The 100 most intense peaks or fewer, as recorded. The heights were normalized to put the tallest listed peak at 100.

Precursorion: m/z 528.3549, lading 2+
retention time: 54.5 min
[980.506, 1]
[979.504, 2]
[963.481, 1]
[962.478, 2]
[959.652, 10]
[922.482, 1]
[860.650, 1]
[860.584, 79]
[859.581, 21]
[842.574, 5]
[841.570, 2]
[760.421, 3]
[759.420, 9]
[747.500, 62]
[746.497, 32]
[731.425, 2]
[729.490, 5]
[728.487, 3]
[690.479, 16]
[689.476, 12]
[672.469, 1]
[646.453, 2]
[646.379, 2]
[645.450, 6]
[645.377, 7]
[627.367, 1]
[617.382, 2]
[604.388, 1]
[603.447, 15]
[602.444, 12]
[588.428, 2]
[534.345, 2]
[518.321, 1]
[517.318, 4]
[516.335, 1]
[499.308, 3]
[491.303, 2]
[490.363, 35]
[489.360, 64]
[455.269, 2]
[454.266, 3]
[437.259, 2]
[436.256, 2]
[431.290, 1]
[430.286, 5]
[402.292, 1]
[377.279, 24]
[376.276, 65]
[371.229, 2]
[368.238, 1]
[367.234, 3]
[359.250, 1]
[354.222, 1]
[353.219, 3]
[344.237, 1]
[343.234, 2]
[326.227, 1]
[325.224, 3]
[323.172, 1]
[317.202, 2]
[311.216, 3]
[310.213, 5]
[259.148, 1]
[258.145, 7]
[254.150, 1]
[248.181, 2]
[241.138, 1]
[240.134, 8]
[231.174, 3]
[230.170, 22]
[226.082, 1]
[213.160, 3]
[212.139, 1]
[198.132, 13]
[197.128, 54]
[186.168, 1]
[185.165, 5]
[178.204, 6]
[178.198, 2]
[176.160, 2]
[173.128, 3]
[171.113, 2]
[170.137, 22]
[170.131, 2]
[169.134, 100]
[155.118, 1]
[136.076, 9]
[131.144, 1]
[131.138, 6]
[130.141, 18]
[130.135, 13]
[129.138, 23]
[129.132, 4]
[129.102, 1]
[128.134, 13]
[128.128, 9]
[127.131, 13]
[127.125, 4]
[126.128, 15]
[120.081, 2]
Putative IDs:
  VPGLVTLK[+229.1629]	high, 95%
Formula: C47[13C]4H91N10[15N]O12 | Monoisotopic mass: 1054.6953 Da | Mass error: -0.1 ppm | Matched intensity: 60% | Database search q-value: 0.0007 | Organism: Mus musculus | Measured neutral mass: 1054.695 Da
Annotated peaks: 376.276 y1 | 489.360 y2 | 689.476 y4 | 859.581 y6 | 197.128 b2 | 254.150 b3 | 367.234 b4 | 359.250 y1-NH3 | 841.570 y6-H2O | 169.134 a2 | 171.113 int. GL | 185.165 int. LV-CO | 213.160 int. LV | 371.229 int. GLVT | 230.170 tag ion | 126.128 reporter ion | 127.125 reporter ion | 127.131 reporter ion | 128.128 reporter ion | 128.134 reporter ion | 129.132 reporter ion | 129.138 reporter ion | 130.135 reporter ion | 130.141 reporter ion | 131.138 reporter ion | 131.144 reporter ion | 170.137 a2 M+1 | 186.168 int. LV-CO M+1 | 198.132 b2 M+1 | 231.174 tag ion M+1 | 368.238 b4 M+1 | 377.279 y1 M+1 | 490.363 y2 M+1

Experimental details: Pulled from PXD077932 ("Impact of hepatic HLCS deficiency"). Species: Mus musculus. Conditions of this sample: run type: fraction series; material: liver; genotype: Hlcs floxed; time: 24 h fasted; tmt mix: eGFP-injected control and iCre-injected Hlcs liver knockout; fraction: 10. Peptides were generated by digestion with trypsin. MS instrument: Orbitrap Fusion Lumos | fragmentation: HCD.